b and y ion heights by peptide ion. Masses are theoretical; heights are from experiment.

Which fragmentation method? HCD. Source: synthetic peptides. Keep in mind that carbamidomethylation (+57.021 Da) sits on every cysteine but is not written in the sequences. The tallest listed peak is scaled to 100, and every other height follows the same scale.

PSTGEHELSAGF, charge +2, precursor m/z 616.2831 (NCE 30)
166.086|80(y1) 185.092|24(b2) 223.108|100(y2) 286.140|3(b3) 294.145|21(y3) 305.135|6(b6²⁺)
369.656|37(b7²⁺) 381.177|16(y4) 426.198|35(b8²⁺) 469.714|40(b9²⁺) 472.204|10(b5) 473.717|2(y9²⁺)
494.261|7(y5) 505.233|19(b10²⁺) 533.744|27(b11²⁺) 609.263|21(b6) 623.304|3(y6) 738.305|42(b7)
760.362|9(y7) 851.389|46(b8) 938.421|33(b9) 946.427|9(y9) 1009.458|31(b10) 1047.474|17(y10)
1066.480|39(b11) 1134.506|25(y11)

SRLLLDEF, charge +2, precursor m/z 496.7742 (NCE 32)
166.086|65(y1) 244.140|6(b2) 295.129|2(y2) 357.224|6(b3) 470.309|34(b4) 583.393|31(b5)
698.420|100(b6) 827.462|59(b7)

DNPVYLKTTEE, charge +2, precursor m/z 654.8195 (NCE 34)
148.060|33(y1) 230.077|100(b2) 277.103|8(y2) 327.130|40(b3) 378.151|6(y3) 426.198|22(b4)
442.224|4(y7²⁺) 479.198|7(y4) 540.285|46(y9²⁺) 589.262|8(b5) 607.293|53(y5) 720.377|38(y6)
883.441|80(y7) 931.488|1(b8) 982.509|15(y8) 1079.562|12(y9)

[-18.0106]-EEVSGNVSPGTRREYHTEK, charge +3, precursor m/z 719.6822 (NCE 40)
147.113|48(y1) 241.082|54(b2) 276.155|24(y2) 340.150|29(b3) 377.203|27(y3) 427.182|22(b4)
514.262|11(y4) 687.350|35(y11²⁺) 730.866|42(y12²⁺) 780.400|31(y13²⁺) 822.392|13(b15²⁺) 837.421|23(y14²⁺)
865.932|55(y15²⁺) 909.448|100(y16²⁺)

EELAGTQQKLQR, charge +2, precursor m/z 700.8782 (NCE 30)
259.092|44(b2) 303.178|13(y2) 372.177|16(b3) 416.262|15(y3) 479.775|20(y8²⁺) 515.294|55(y9²⁺)
571.836|98(y10²⁺) 636.357|16(y11²⁺) 672.415|12(y5) 800.474|16(y6) 958.543|100(y8) 1029.580|68(y9)
1142.664|16(y10)